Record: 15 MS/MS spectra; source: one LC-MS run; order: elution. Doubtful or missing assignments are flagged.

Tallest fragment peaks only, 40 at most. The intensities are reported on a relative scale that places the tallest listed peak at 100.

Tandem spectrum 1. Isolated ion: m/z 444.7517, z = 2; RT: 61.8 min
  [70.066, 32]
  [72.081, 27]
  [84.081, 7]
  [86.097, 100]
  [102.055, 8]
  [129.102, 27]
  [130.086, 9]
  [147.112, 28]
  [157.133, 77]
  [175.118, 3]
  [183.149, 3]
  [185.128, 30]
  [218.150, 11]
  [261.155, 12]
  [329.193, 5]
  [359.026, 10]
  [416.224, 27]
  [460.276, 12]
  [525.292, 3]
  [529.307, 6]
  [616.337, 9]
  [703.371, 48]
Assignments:
* 86.097 = imm L/I
* 157.133 = a(2)
* 703.371 = y(7)
* 70.066 = imm P
* 185.128 = b(2)
* 416.224 = y(4)
* 616.337 = y(6)
* 529.307 = y(5)
* 329.193 = y(3)
* 175.118 = y(1)
Sequence: ALSSLSPGR via the M+1 peak (very high)
Modifications: none
Chemical formula: C37H66N12O13
Calculated monoisotopic mass: 886.4872 Da
Bond coverage: 6 of 8
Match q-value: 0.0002
Order not fixed by the main ion series: A1-L2, P7-G8

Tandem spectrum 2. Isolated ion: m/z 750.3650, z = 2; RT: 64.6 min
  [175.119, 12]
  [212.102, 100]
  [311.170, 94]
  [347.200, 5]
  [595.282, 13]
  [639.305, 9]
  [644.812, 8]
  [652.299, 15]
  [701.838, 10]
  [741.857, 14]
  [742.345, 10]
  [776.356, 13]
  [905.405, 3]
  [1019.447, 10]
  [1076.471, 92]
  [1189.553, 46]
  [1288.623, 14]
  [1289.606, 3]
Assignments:
* 212.102 = b(2)
* 311.170 = b(3)
* 1076.471 = y(9)
* 1189.553 = y(10)
* 741.857 = p-NH3^2
* 1288.623 = y(11)
* 595.282 = y(10)^2
* 776.356 = y(6)
* 175.119 = y(1)
* 701.838 = y(12)^2
* 1019.447 = y(8)
* 639.305 = y(5)
* 644.812 = y(11)^2
* 347.200 = y(3)
* 905.405 = y(7)
Sequence: PNVIGNEHYETAR (very high)
Modifications: none
Chemical formula: C64H98N20O22
Calculated monoisotopic mass: 1498.7165 Da
Precursor mass error: -0.7 ppm
Bond coverage: 10 of 12
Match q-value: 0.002
Order not fixed by the main ion series: Y9-E10, T11-A12

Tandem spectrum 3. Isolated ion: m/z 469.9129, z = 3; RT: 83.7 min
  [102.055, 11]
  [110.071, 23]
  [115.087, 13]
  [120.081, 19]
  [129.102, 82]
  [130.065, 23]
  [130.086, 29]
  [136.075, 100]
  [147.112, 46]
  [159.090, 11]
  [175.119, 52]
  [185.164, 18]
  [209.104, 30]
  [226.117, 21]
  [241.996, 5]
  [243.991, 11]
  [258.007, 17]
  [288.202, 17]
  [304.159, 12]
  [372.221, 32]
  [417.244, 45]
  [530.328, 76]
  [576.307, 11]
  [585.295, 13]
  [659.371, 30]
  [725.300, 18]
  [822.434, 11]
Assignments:
* 136.075 = imm Y
* 530.328 = y(4)
* 175.119 = y(1)
* 417.244 = y(3)
* 659.371 = y(5)
* 115.087 = a(2)
* 585.295 = b(6)
* 304.159 = y(2)
* 102.055 = imm E
* 822.434 = y(6)
Sequence: AAKDAQYELIER via the M+1 peak (very high)
Modifications: none
Chemical formula: C61H99N17O21
Calculated monoisotopic mass: 1405.7201 Da
Bond coverage: 6 of 11
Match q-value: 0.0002
Order not fixed by the main ion series: A1-Q6

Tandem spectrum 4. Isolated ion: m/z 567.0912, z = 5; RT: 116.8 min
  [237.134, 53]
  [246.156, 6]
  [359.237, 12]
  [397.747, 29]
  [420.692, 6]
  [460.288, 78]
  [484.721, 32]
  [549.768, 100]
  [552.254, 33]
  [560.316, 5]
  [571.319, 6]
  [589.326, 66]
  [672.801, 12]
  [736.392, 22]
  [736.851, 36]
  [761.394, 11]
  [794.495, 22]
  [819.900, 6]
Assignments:
* 549.768 = b(9)^2
* 460.288 = y(4)
* 589.326 = y(5)
* 237.134 = b(2)
* 736.392 = y(6)
* 359.237 = y(3)
* 761.394 = y(13)^2
* 246.156 = y(2)
* 571.319 = y(5)-H2O
* 819.900 = b(14)^2
Sequence: VHAETFREQPLSNEKQQAFETLAR via the M+2 peak (high)
Modifications: none
Chemical formula: C123H193N37O40
Calculated monoisotopic mass: 2828.4206 Da
Bond coverage: 9 of 23
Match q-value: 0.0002
Order not fixed by the main ion series: V1-H2, A3-Q9, P10-L11, S12-E14, K15-A18, A23-R24

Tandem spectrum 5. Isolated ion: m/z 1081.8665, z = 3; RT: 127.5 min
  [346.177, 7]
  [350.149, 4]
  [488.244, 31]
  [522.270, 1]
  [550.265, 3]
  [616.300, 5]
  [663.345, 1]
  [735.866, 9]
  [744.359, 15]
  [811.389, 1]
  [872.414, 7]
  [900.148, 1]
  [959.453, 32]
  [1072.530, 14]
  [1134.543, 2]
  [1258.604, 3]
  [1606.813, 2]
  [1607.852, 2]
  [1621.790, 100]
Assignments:
* 1621.790 = p^2
* 959.453 = b(18)^2
* 1072.530 = y(19)^2
* 346.177 = internal LMT
* 550.265 = b(10)^2
* 663.345 = y(11)^2
Sequence: TQSRAYTSFGVQQGGYSVTDLMTAYRINK via the M+1 peak (low)

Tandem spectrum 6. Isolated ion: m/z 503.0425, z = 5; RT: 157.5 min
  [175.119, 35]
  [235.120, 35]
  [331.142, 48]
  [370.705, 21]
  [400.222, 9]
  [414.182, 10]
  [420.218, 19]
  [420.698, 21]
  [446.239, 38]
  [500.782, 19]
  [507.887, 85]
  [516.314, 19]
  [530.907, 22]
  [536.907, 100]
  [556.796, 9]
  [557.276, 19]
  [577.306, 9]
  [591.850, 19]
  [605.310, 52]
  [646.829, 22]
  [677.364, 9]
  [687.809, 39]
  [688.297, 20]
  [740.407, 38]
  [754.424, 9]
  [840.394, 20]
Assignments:
* 536.907 = y(15)^3
* 331.142 = b(3)
* 687.809 = y(13)^2
* 235.120 = internal PH
* 175.119 = y(1)
* 420.698 = y(8)^2
* 840.394 = y(8)
* 420.218 = y(4)
* 557.276 = y(5)
Sequence: LC[Carbamidomethyl]GLTMLLPHGYEGQGPEHSSAR via the M+1 peak (high)
Modifications: carbamidomethylation on C2
Chemical formula: C107H168N32O34S2
Calculated monoisotopic mass: 2509.1842 Da
Bond coverage: 7 of 22
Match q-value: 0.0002
Order not fixed by the main ion series: L1-G3, L4-L8, P9-H10, G11-Q15, G16-E18, S20-A22

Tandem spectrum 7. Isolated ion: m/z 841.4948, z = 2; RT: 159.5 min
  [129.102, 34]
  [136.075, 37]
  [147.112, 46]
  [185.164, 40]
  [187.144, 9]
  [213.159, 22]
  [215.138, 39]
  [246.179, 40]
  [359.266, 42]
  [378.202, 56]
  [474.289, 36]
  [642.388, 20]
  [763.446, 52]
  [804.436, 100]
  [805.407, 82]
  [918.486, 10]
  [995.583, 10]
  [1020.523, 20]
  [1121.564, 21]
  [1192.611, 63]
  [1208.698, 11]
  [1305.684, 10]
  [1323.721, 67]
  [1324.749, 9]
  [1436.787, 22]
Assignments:
* 1323.721 = b(13)
* 147.112 = y(1)
* 359.266 = y(3)
* 246.179 = y(2)
* 185.164 = a(2)
* 474.289 = y(4)
* 129.102 = y(1)-H2O
* 213.159 = b(2)
* 1436.787 = b(14)
* 642.388 = y(12)^2
* 1208.698 = b(12)
* 995.583 = b(9)
Sequence: VLADDRLVIGGVN[Deamidated]LVK (high)
Modifications: deamidation on N13
Chemical formula: C75H132N20O23
Calculated monoisotopic mass: 1680.9774 Da
Precursor mass error: -1.4 ppm
Bond coverage: 7 of 15
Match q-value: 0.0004
Order not fixed by the main ion series: V1-L2, A3-D4, D5-I9, G10-V12

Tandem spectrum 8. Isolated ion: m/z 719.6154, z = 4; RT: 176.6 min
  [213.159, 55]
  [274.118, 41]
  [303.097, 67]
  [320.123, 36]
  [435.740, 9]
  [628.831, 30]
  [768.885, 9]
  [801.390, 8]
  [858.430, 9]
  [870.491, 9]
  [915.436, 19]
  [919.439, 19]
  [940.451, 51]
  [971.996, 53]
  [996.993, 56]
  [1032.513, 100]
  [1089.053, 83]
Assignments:
* 1032.513 = y(18)^2
* 1089.053 = y(19)^2
* 996.993 = y(17)^2
* 213.159 = internal VL
* 940.451 = y(16)^2
* 768.885 = y(13)^2
Sequence: GLNGADAVLALDDIAVSNRDAHYGKYR via the M+1 peak (very low); else GLN[Deamidated]GADAVLALDDIAVSNRDAHYGKYR (very low); else GLNGADAVLALDDVAVTNRDAHYGKYR via the M+1 peak (very low)

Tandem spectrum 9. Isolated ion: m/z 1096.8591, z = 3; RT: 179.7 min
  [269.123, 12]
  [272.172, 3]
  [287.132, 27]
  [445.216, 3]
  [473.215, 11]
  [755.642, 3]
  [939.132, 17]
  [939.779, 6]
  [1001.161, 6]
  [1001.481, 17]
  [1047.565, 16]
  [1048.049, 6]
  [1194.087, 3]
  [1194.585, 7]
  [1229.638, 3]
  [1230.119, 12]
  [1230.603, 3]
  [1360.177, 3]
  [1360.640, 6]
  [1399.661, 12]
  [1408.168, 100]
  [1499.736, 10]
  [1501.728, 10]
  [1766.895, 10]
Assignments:
* 1408.168 = y(26)^2
* 287.132 = b(3)
* 1001.481 = y(18)^2
* 269.123 = b(3)-H2O
* 1399.661 = y(26)-NH3^2
* 473.215 = b(4)
* 1499.736 = y(14)
* 1194.585 = y(22)^2 isotope
* 1194.087 = y(22)^2
* 1229.638 = y(23)^2
* 445.216 = a(4)
Sequence: ASQWPMEAGNTLHIHDGTGADSTLSLVWHR via the M+1 peak (low)

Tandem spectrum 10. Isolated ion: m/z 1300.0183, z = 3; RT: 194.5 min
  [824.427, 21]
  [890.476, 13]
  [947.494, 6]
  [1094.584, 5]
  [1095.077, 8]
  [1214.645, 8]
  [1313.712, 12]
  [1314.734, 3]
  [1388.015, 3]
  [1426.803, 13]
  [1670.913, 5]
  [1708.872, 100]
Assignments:
* 1708.872 = b(17)
* 1313.712 = b(25)^2
* 1095.077 = y(19)^2 isotope
* 1094.584 = y(19)^2
Sequence: DPISAFSLGLALM[Oxidation]FGTAGLPHILMRFFTVSDAKEAR via the M+2 peak (low); else RPEVHTEEVNAAPLGTAVDQLNLLDSLDLNQRLEK (very low); else DPISAFSLGLALMFGTAGLPHILM[Oxidation]RFFTVSDAKEAR via the M+2 peak (very low)

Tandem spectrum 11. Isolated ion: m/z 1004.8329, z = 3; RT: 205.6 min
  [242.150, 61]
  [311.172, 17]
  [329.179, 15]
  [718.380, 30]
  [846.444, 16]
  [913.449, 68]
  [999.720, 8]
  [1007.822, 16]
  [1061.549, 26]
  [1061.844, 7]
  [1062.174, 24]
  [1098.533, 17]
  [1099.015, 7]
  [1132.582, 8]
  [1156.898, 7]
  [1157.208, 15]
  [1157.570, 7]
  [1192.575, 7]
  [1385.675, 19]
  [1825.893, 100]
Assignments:
* 1825.893 = y(17)
* 913.449 = y(17)^2
* 242.150 = b(2)
* 1061.549 = y(10)
* 1385.675 = y(27)^2
* 311.172 = b(3)-H2O
* 1098.533 = y(21)^2
* 329.179 = b(3)
* 1132.582 = y(11)
* 1192.575 = y(23)^2
Sequence: LQSLDASTGEALPYSFAQATEAEVDKAAK via the M+1 peak (high)
Modifications: none
Chemical formula: C131H207N33O48
Calculated monoisotopic mass: 3010.4771 Da
Bond coverage: 7 of 28
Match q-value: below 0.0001
Order not fixed by the main ion series: L1-Q2, L4-A6, S7-T8, G9-L12, P13-Q18, T20-K29

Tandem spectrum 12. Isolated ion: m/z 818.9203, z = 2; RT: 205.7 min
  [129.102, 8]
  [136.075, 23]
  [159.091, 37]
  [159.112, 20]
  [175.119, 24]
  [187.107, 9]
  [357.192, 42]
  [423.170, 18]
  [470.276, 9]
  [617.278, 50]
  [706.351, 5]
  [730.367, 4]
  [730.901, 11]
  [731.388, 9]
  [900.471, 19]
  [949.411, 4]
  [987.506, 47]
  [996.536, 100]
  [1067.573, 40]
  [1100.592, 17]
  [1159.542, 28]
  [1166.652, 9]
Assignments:
* 617.278 = y(5)
* 987.506 = y(9)
* 175.119 = y(1)
* 136.075 = imm Y
* 900.471 = y(8)
* 423.170 = b(3)
* 1100.592 = y(10)
* 730.367 = y(6)
Sequence: YMQLLSGLLPANC[Carbamidomethyl]R via the M+1 peak (very high)
Modifications: carbamidomethylation on C13
Chemical formula: C71H118N20O20S2
Calculated monoisotopic mass: 1634.8273 Da
Bond coverage: 7 of 13
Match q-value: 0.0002
Order not fixed by the main ion series: Y1-Q3, G7-L8, P10-C13

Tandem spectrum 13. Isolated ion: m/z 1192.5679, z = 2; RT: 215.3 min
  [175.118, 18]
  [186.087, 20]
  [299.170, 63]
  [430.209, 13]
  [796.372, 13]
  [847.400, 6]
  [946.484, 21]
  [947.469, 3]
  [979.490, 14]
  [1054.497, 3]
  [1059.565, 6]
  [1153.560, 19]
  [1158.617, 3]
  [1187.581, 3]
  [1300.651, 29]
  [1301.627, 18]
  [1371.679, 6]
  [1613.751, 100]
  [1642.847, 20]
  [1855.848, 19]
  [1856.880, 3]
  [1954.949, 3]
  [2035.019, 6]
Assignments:
* 1613.751 = y(14)
* 299.170 = b(3)
* 186.087 = b(2)
* 1855.848 = y(16)
* 430.209 = b(4)
* 796.372 = y(7)
Sequence: NAIMVNQPMFDDIVNN[Deamidated]GLYSK (moderate); else NAIMVNQPMFDDIVN[Deamidated]NGLYSK (very low)

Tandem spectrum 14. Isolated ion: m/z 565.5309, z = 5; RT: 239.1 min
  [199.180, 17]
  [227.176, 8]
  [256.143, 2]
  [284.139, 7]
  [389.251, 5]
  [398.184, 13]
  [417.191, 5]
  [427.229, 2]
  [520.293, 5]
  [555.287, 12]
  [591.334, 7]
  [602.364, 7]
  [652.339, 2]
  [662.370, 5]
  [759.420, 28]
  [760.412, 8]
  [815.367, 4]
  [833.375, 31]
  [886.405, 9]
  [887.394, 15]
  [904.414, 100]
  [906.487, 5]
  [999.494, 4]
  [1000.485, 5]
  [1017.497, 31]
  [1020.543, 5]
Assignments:
* 759.420 = y(7)
* 199.180 = a(2)
* 398.184 = internal PWN
* 227.176 = b(2)
* 591.334 = y(5)
* 906.487 = y(8)
* 520.293 = y(4)
* 662.370 = y(6)
* 1020.543 = y(9)
* 389.251 = y(3)
* 652.339 = y(11)^2
Sequence: LIVIKQPIGVTAAITPWNFPAAMITR via the M+2 peak (high)
Modifications: none
Chemical formula: C133H217N33O32S
Calculated monoisotopic mass: 2820.6088 Da
Bond coverage: 9 of 25
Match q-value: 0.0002
Order not fixed by the main ion series: V3-T15, P16-W17, I24-R26

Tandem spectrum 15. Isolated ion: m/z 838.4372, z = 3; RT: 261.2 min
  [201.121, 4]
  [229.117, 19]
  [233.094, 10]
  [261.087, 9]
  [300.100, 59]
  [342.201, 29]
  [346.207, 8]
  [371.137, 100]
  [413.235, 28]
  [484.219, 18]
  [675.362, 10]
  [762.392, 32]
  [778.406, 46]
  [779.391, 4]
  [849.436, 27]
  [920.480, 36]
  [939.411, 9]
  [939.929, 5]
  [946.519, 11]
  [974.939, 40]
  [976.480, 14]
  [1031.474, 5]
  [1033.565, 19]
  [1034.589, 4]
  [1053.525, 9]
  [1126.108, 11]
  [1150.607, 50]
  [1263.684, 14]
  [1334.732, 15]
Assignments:
* 371.137 = b(4)
* 300.100 = b(3)
* 778.406 = y(8)
* 920.480 = y(10)
* 342.201 = internal ILD
* 413.235 = internal DAIL
* 849.436 = y(9)
* 1033.565 = y(11)
* 229.117 = internal LD
* 484.219 = b(5)
* 346.207 = y(4)
* 201.121 = y(2)-NH3
Sequence: C[Pyro-carbamidomethyl]GVAIGDAILDLEAVLAAGLFDGAAK (low)

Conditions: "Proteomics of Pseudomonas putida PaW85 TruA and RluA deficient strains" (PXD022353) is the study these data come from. Sampled organism(s): Pseudomonas putida KT2440. Conditions of this sample: strain: PaW85 (KT2440 isogenic); material: whole cells; genotype: rluA deletion; medium: M9 glucose + casamino acids; time: mid-log phase. Proteins were digested with trypsin. Instrument for these spectra: LTQ Orbitrap XL.